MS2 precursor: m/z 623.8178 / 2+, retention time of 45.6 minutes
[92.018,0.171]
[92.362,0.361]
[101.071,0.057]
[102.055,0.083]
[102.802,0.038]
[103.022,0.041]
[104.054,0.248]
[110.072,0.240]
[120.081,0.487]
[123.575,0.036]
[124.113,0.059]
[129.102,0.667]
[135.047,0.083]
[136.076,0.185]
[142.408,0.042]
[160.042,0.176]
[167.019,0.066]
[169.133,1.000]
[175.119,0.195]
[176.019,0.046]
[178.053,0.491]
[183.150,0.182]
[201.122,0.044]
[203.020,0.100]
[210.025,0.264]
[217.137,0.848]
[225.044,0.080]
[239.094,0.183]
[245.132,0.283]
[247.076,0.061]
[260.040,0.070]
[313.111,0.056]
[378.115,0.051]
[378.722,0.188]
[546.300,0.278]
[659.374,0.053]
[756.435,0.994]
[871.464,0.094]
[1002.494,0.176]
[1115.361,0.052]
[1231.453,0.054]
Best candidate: LMMDPLSGLNR (confidence 99%)
Theoretical neutral mass: 1245.6210 Da
Precursor mass error: +0.1 ppm
Bonds covered: 5 of 10
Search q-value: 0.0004
Peak assignments: 104.054 = immonium M, 175.119 = y1, 217.137 = a2, 245.132 = b2, 378.115 = int MMD, 378.722 = y7++, 546.300 = y5, 756.435 = y7, 871.464 = y8, 1002.494 = y9

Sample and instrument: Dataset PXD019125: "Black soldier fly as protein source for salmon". Organism(s): Salmo salar. The sample: material: skin mucus; time: 7 weeks of feeding. The digesting enzyme was trypsin. Instrument = Q Exactive; fragmentation = HCD.